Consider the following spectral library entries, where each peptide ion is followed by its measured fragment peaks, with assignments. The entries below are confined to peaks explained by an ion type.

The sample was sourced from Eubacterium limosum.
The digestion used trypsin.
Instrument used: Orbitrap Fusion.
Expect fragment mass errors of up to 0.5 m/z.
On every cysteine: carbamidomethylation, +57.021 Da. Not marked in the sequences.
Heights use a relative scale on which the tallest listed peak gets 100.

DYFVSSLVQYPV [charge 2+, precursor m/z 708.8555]
215.11	31	y2
378.22	77	y3
426.16	30	b3
506.26	43	y4
525.29	35	b4
605.37	71	y5
606.42	22	y5 M+1
612.18	21	b5
794.43	31	b7-H2O
805.41	39	y7
812.37	46	b7
813.37	26	b7 M+1
892.52	77	y8
911.45	84	b8
912.51	28	b8 M+1
991.60	16	y9
1039.57	92	b9
1040.63	38	b9 M+1
1202.61	100	b10
1203.73	73	b10 M+1
Certainty: 99%

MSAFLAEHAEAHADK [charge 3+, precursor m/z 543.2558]
290.12	3	b3
537.38	25	precursor-H2O+++
596.24	19	y11++
670.10	34	y6
670.98	8	y6 M+1
705.65	92	y13++
740.01	8	y14-H2O++ or y14-NH3++
749.11	100	y14++
Certainty: 99%

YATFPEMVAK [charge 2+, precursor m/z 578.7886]
207.13	5	a2
235.15	5	b2
336.24	4	b3
452.77	5	y8-H2O++
461.92	3	y8++
465.24	7	b4-H2O
483.21	4	b4
560.43	2	y5-NH3
570.03	100	precursor-H2O++
674.39	22	y6
675.40	6	y6 M+1
821.44	9	y7
922.53	20	y8
923.51	9	y8 M+1
1010.47	1	b9
Certainty: 99%

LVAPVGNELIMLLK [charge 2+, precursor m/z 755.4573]
284.25	2	b3
504.35	3	y4
614.03	100	y11++
649.53	72	y12++
746.39	7	precursor-H2O++
780.37	2	b8
1006.61	2	b10
1030.65	8	y9
1031.68	1	y9 M+1
1226.74	19	y11
1227.71	10	y11 M+1
1297.86	6	y12
1298.82	4	y12 M+1
Certainty: 99%